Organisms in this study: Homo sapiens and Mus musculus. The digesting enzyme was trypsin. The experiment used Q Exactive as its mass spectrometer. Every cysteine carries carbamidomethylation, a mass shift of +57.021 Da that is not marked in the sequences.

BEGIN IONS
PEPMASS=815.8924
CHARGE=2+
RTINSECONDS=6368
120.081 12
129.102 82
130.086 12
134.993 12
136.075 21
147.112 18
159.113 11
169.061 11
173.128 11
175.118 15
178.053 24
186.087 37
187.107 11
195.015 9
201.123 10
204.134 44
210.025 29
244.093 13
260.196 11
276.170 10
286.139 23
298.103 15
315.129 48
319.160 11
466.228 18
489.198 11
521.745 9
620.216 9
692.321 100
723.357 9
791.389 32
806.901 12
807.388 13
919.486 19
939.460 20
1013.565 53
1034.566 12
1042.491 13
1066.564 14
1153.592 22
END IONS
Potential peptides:
- ANEYSFKVPEFDGK - 99%
Molecular formula: C75H107N17O24
Monoisotopic mass: 1629.7675 Da
Precursor mass error: +1.7 ppm
Share of listed intensity explained: 70%
Cleavages seen: 11 of 13
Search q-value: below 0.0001
Observed mass: 1629.770 Da
Ion assignments: 692.32 [y6] | 129.10 [y1-H2O] | 315.13 [b3] | 204.13 [y2] | 186.09 [b2] | 791.39 [y7] | 1153.59 [y10] | 136.08 [Y immonium] | 939.46 [b8] | 919.49 [y8] | 147.11 [y1] | 466.23 [y4] | 298.10 [b3-NH3] | 1066.56 [y9] | 807.39 [precursor-NH3++] | 244.09 [int. NE] | 120.08 [F immonium] | 130.09 [y1-NH3] | 187.11 [y2-NH3] | 169.06 [b2-NH3] | 489.20 [int. PEFD] | 319.16 [y3] | 276.17 [int. FK] | 723.36 [y12++]